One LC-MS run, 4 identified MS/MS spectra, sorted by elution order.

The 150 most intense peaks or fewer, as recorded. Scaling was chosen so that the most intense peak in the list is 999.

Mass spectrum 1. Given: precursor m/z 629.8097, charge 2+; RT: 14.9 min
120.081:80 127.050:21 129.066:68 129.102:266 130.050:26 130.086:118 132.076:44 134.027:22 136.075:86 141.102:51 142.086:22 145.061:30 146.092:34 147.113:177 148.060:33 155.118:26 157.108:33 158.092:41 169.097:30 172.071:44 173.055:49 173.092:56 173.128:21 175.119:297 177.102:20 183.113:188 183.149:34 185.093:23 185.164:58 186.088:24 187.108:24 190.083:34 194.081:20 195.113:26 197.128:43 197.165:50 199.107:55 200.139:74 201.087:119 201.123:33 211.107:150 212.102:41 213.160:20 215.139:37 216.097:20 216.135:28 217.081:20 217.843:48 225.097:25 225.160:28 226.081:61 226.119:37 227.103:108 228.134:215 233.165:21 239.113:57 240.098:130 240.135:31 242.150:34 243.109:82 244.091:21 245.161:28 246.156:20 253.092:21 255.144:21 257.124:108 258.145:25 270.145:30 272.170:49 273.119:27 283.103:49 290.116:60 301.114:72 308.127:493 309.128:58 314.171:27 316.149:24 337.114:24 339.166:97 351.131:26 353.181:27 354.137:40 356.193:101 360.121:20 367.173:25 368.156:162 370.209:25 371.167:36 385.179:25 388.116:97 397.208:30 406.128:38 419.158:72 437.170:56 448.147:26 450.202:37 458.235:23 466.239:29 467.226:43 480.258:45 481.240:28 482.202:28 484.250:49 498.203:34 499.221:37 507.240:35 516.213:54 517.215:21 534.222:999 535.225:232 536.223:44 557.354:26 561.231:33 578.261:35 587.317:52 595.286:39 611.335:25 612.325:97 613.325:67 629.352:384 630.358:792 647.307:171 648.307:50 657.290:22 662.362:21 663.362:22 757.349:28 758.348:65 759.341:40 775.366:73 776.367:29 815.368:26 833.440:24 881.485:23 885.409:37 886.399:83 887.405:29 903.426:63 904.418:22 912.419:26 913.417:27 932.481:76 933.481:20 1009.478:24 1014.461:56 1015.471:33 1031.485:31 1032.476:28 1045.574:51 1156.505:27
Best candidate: LNQQQLPEC[+58.0055]K
Certainty: 90%
Identified fragments: y1 +K at 147.11, y2 +C[+58.0055] at 308.13, y3 +E at 437.17, y4 +P at 534.22, y5 +L at 647.31, y6 +Q at 775.37, y7 +Q at 903.43, y8 +Q at 1031.49, b2 +LN at 228.13, b3 +Q at 356.19, b4 +Q at 484.25, y1-H2O at 129.10, y1-NH3 at 130.09, y2-H2O at 290.12, y3-H2O at 419.16, y4-H2O at 516.21, y6-H2O at 757.35, y7-H2O at 885.41, y7-NH3 at 886.40, y8-NH3 at 1014.46, y8-H2O^2 at 507.24, b2-NH3 at 211.11, b3-NH3 at 339.17, b4-H2O at 466.24, b4-NH3 at 467.23, b5-NH3 at 595.29, a2 at 200.14, PE-CO internal at 199.11, PE internal at 227.10, QL internal at 242.15, NQ internal at 243.11, QQ internal at 257.12, QQL internal at 370.21, NQQ internal at 371.17, PEC[+58.0055] internal at 388.12, y2 13C at 309.13, y4-H2O 13C at 517.22, y4 13C at 535.23, y4 13C2 at 536.22, y5 13C at 648.31, y6 13C at 776.37, y7-NH3 13C at 887.41, y8-NH3 13C at 1015.47

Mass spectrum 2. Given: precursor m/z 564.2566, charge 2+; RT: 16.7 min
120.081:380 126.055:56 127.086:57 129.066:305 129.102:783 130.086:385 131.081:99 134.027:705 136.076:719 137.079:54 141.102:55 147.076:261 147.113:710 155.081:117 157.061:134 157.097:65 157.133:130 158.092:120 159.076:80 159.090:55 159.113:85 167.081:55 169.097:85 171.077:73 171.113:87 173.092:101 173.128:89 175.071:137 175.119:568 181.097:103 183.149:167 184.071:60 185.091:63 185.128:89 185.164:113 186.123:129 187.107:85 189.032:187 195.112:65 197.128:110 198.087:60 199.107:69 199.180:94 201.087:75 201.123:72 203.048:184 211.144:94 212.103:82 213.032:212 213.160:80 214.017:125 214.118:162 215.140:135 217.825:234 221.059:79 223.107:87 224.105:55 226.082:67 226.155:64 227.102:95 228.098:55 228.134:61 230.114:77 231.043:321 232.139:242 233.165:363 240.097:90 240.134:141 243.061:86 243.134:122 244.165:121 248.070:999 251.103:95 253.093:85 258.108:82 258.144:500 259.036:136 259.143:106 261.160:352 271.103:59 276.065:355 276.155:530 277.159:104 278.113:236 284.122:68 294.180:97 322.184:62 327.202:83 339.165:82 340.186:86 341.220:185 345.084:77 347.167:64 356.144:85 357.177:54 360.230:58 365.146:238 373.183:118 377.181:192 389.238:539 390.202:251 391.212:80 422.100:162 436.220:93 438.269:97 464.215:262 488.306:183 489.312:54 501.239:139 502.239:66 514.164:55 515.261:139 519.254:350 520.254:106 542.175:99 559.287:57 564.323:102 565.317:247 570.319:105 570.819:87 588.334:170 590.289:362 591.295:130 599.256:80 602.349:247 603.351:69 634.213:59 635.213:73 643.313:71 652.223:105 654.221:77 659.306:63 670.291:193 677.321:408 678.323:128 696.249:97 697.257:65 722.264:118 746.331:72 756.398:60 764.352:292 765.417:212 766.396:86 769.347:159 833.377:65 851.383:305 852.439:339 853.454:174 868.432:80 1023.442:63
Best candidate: NC[+58.0055]SYNVIEK
Certainty: 90%
Identified fragments: y1 +K at 147.11, y2 +E at 276.16, y3 +I at 389.24, y4 +V at 488.31, y5 +N at 602.35, y6 +Y at 765.42, y7 +S at 852.44, b2 +NC[+58.0055] at 276.07, y1-H2O at 129.10, y1-NH3 at 130.09, y2-H2O at 258.14, b2-NH3 at 259.04, b3-H2O at 345.08, a2 at 248.07, NVI internal at 327.20, SYN internal at 365.15, YNV internal at 377.18, SYNV internal at 464.22, Imm-Y at 136.08, Imm-Y 13C at 137.08, y2 13C at 277.16, y4 13C at 489.31, y5 13C at 603.35

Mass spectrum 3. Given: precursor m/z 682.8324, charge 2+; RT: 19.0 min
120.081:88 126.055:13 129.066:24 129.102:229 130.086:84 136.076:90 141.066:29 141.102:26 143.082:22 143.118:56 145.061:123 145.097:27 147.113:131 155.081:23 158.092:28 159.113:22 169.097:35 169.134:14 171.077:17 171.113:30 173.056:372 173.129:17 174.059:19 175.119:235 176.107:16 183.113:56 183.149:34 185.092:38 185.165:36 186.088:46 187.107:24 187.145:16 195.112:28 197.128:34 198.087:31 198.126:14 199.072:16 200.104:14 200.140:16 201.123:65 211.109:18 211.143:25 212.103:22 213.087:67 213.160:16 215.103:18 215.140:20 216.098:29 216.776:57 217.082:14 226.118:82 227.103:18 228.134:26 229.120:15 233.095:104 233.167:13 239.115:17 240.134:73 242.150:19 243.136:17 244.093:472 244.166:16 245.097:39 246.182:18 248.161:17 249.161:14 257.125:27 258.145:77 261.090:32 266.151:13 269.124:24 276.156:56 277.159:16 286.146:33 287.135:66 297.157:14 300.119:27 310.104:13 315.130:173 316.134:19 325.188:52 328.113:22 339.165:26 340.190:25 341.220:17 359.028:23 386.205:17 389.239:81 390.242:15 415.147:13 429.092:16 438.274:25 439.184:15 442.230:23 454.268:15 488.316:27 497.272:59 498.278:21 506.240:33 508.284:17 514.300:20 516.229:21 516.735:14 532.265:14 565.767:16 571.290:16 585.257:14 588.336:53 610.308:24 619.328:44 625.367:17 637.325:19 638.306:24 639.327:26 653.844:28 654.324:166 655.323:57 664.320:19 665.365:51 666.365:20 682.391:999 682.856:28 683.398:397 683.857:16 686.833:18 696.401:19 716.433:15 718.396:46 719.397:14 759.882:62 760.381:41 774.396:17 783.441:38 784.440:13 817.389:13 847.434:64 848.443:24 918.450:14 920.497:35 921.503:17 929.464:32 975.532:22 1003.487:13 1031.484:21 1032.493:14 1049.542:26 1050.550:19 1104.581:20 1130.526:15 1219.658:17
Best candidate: C[+58.0055]VEKEVIAVC[+58.0055]R
Certainty: 90%
Identified fragments: y1 +R at 175.12, y4 +AVC[+58.0055] at 506.24, y5 +I at 619.33, y6 +V at 718.40, y7 +E at 847.43, y8 +K at 975.53, y9 +E at 1104.58, b2 +C[+58.0055]V at 261.09, y1-NH3 at 158.09, b5-H2O^2 at 315.13, a2 at 233.10, y6 13C at 719.40, y7 13C at 848.44

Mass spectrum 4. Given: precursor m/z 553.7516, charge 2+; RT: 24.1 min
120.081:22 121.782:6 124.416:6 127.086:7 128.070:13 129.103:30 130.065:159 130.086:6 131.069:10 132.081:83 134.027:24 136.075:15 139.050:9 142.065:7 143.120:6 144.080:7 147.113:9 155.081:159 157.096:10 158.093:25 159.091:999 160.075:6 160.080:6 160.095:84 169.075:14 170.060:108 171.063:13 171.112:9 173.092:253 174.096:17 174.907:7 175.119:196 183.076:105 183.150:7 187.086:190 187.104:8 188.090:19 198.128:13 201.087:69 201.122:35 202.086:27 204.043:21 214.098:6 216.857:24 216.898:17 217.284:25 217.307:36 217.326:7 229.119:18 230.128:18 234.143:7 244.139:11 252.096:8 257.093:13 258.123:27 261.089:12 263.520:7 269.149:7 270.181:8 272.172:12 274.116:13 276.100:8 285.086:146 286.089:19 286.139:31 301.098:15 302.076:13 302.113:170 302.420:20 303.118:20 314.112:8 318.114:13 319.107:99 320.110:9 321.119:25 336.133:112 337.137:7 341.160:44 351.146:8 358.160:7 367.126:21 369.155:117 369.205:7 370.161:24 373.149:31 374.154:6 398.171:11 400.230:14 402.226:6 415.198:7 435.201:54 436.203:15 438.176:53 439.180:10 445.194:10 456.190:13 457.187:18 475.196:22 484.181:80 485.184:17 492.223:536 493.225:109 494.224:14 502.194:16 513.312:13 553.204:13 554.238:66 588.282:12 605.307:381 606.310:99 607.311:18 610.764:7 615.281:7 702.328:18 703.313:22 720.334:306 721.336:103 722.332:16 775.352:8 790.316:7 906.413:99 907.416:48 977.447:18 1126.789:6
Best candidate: EAWDLGVC[+58.0055]R
Certainty: 90%
Identified fragments: y1 +R at 175.12, y2 +C[+58.0055] at 336.13, y3 +V at 435.20, y4 +G at 492.22, y5 +L at 605.31, y6 +D at 720.33, y7 +W at 906.41, y8 +A at 977.45, b2 +EA at 201.09, b4 +WD at 502.19, b5 +L at 615.28, y1-NH3 at 158.09, y2-NH3 at 319.11, y4-NH3 at 475.20, y5-NH3 at 588.28, y6-H2O at 702.33, y6-NH3 at 703.31, y7-NH3^2 at 445.19, b2-H2O at 183.08, b3-H2O at 369.16, b4-H2O at 484.18, a2 at 173.09, GV-CO internal at 129.10, GV internal at 157.10, LG internal at 171.11, DL-CO internal at 201.12, DL internal at 229.12, AW-CO internal at 230.13, AW internal at 258.12, VC[+58.0055] internal at 261.09, LGV internal at 270.18, WD-CO internal at 274.12, DLG internal at 286.14, WD internal at 302.11, AWD internal at 373.15, WDL internal at 415.20, Imm-W at 159.09, Imm-W 13C at 160.10, a2 13C at 174.10, WD internal 13C at 303.12, y2-NH3 13C at 320.11, y2 13C at 337.14, b3-H2O 13C at 370.16, AWD internal 13C at 374.15, y3 13C at 436.20, b4-H2O 13C at 485.18, y4 13C at 493.23, y4 13C2 at 494.22, y5 13C at 606.31, y5 13C2 at 607.31, y6 13C at 721.34, y7 13C at 907.42

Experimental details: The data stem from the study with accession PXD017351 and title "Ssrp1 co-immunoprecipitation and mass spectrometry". Sample species: Mus musculus. Sample details: strain: E14 embryonic stem cells; material: cells; treatment: control: 3HA tag only (empty pCAG-3HA); extract: anti-HA immunoprecipitation. Enzyme: trypsin. Data were collected with HCD fragmentation on Q Exactive.